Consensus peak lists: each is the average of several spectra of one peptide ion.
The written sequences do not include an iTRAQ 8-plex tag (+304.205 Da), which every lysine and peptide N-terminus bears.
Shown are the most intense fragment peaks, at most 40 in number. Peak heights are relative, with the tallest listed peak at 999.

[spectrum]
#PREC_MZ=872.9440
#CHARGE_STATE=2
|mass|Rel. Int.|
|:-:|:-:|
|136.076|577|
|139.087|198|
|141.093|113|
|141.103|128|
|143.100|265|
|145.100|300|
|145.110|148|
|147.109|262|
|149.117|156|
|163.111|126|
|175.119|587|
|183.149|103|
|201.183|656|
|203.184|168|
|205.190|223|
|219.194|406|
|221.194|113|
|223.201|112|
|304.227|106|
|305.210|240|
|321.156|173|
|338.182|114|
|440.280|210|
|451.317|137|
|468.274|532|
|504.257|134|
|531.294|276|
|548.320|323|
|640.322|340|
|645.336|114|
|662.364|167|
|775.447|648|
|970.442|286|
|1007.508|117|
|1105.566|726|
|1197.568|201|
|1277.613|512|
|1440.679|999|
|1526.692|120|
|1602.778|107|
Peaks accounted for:
* 1105.566 = y10
* 775.447 = y6
* 175.119 = y1
* 136.076 = imm(Y)
* 468.274 = b1
* 1277.613 = y12
* 640.322 = b3
* 548.320 = y4
* 970.442 = b7
* 531.294 = y4-NH3
* 305.210 = cleaved tag
* 440.280 = a1
* 1197.568 = b9
* 321.156 = y2-NH3
* 662.364 = y5
* 645.336 = y5-NH3
* 338.182 = y2
Ranking:
- YGDGGTDINPLYR (near certain)
Mods: only the fixed ones; Chemical formula: C70[13C]7H117N20[15N]O25; Explained intensity: 54%; Protein: NH(3)-dependent NAD(+) synthetase (nadE, P18843); Residues: 174-186; Organism: Escherichia coli; Order taken from the database: G2-D3, G4-D7, P10-L11

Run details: Material from Escherichia coli was analysed. Spectra were acquired by HCD fragmentation.